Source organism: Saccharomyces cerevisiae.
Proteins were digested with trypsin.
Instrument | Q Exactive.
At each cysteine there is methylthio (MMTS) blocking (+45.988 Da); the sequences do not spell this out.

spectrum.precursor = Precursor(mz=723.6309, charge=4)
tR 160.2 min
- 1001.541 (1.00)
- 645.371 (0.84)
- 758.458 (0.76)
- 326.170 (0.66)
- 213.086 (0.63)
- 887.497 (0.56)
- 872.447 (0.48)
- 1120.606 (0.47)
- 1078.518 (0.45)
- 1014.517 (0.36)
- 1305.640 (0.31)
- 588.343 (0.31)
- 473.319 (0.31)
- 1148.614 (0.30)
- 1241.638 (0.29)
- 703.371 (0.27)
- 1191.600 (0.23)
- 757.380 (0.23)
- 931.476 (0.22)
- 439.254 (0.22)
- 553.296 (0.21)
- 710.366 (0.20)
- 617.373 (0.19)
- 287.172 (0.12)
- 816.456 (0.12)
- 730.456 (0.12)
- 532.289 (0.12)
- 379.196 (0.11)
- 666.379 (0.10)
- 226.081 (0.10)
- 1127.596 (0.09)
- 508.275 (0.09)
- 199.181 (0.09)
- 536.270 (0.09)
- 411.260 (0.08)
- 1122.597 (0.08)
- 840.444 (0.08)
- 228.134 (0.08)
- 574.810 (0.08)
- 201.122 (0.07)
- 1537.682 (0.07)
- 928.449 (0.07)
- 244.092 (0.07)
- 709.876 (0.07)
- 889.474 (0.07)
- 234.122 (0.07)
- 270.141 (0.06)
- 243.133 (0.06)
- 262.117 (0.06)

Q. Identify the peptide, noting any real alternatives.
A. VREFLIENFPDIINIM(ox)DLDDAVKR (confident, 99%)

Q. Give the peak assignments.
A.
473.319 → y4
588.343 → y5
703.371 → y6
816.456 → y7
931.476 → y8
1078.518 → y9
1191.600 → y10
1305.640 → y11
709.876 → y12++
872.447 → y15++
532.289 → b4
645.371 → b5
758.458 → b6
887.497 → b7
1001.541 → b8
1148.614 → b9
574.810 → b9++
1014.517 → y9-CH4SO
617.373 → a5
730.456 → a6
1120.606 → a9
213.086 → int PD
226.081 → int EN-H2O
228.134 → int IN
234.122 → int NF-CO
243.133 → int IE
244.092 → int EN
262.117 → int NF
326.170 → int PDI
439.254 → int PDII
553.296 → int PDIIN
666.379 → int PDIINI